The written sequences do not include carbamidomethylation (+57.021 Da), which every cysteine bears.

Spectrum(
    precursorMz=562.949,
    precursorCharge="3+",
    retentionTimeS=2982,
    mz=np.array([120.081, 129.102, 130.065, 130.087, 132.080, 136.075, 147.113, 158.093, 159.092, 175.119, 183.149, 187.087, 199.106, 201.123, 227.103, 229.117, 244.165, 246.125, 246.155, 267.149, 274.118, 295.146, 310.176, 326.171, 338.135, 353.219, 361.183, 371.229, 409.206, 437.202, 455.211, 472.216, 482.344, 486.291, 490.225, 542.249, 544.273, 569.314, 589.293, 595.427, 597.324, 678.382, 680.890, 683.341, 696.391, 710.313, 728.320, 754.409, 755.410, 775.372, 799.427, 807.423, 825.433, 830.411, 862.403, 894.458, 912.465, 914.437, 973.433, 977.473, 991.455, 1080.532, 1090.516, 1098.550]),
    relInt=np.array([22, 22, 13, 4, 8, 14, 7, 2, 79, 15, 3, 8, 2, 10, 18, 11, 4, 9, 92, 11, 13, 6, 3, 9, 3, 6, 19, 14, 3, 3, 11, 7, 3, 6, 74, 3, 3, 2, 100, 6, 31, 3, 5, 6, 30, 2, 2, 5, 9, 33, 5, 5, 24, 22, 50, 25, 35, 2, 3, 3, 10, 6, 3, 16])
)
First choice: KLEPEVESWVEDAR
Confidence: near certain
Other contenders: none
Mods: none
Monoisotopic mass: 1685.8261 Da
Backbone bonds with an ion: 10 of 13
Protein match: Mediator of RNA polymerase II transcription subunit 8 (MED8, A0A8S9A049)
Organism: Sordaria macrospora
Observed mass: 1685.825 Da
Order not fixed by the main ion series: K1-E3, P4-E5
Assigned peaks: 589.293 is y5 | 246.155 is y2 | 159.092 is immonium W | 490.225 is y4 | 862.403 is y7 | 912.465 is b8 | 775.372 is y6 | 597.324 is b5 | 696.391 is b6 | 894.458 is b8-H2O | 825.433 is b7 | 361.183 is y3 | 227.103 is internal-EP | 1098.550 is b9 | 175.119 is y1 | 371.229 is b3 | 274.118 is internal-SW | 455.211 is internal-EPEV | 229.117 is internal-EV | 991.455 is y8 | 201.123 is internal-EV-CO | 326.171 is internal-PEV | 246.125 is internal-SW-CO | 472.216 is y4-H2O | 353.219 is b3-H2O | 1080.532 is b9-H2O | 807.423 is b7-H2O | 678.382 is b6-H2O | 973.433 is y8-H2O | 1090.516 is y9 | 542.249 is internal-PEVES | 158.093 is y1-NH3 | 199.106 is internal-EP-CO | 728.320 is internal-PEVESW

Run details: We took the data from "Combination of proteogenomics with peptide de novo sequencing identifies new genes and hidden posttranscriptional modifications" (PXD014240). The sample comes from Sordaria macrospora. Sample details: strain: R19027 (wild type); genotype: wild type; genome: PRJNA391581; material: mycelium; time: 7 days; medium: BMM liquid medium; method: trypsin digestion, pH 8. The enzyme used for digestion was trypsin.